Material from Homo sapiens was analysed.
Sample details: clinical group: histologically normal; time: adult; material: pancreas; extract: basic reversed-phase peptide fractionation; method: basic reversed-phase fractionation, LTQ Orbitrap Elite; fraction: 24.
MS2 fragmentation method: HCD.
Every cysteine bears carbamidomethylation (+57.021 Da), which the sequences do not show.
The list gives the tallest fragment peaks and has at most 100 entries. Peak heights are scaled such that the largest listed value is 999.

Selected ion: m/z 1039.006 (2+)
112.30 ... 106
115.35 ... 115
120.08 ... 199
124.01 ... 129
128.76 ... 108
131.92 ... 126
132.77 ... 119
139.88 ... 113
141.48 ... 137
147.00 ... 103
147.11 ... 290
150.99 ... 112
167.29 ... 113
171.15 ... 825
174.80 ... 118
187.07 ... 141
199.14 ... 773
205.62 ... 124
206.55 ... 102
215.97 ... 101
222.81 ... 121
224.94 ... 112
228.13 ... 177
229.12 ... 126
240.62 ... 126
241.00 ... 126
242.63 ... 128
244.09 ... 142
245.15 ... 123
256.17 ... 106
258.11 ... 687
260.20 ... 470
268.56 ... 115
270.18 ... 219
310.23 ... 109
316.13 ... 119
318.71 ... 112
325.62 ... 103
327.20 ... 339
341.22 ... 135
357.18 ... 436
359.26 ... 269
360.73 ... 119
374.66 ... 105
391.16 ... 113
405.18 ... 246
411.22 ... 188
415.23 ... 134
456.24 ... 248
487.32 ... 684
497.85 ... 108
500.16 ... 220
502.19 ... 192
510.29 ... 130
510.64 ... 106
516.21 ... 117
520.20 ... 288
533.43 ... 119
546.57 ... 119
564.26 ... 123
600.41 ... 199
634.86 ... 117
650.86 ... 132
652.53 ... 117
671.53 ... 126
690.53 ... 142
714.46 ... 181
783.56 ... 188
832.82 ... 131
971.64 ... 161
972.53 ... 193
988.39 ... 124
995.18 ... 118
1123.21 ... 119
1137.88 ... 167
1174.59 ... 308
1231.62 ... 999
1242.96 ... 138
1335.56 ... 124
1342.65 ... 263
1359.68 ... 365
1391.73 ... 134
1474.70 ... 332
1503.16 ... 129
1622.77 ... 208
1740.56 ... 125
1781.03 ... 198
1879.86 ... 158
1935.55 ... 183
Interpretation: VVAGEFDQGSDEENIQVLK (0.99)
Modified residues: none | Theoretical neutral mass: 2076.0011 Da | Neutral mass: 2075.997 Da | Stretches of unproven order: S10-D11
Peak annotations: 1231.62 [y11] | 171.15 [a2] | 199.14 [b2] | 258.11 [internal-AGE] | 487.32 [y4] | 260.20 [y2] | 357.18 [internal-ENI] | 1359.68 [y12] | 327.20 [b4] | 1474.70 [y13] | 1174.59 [y10] | 147.11 [y1] | 520.20 [internal-EFDQ] | 359.26 [y3] | 1342.65 [y12-NH3] | 456.24 [b5] | 405.18 [internal-AGEF] | 270.18 [b3] | 120.08 [imm. F] | 600.41 [y5] | 972.53 [y8] | 714.46 [y6] | 228.13 [internal-NI] | 244.09 [internal-DQ] | 187.07 [internal-GE] | 341.22 [internal-IQV] | 391.16 [internal-FDQ]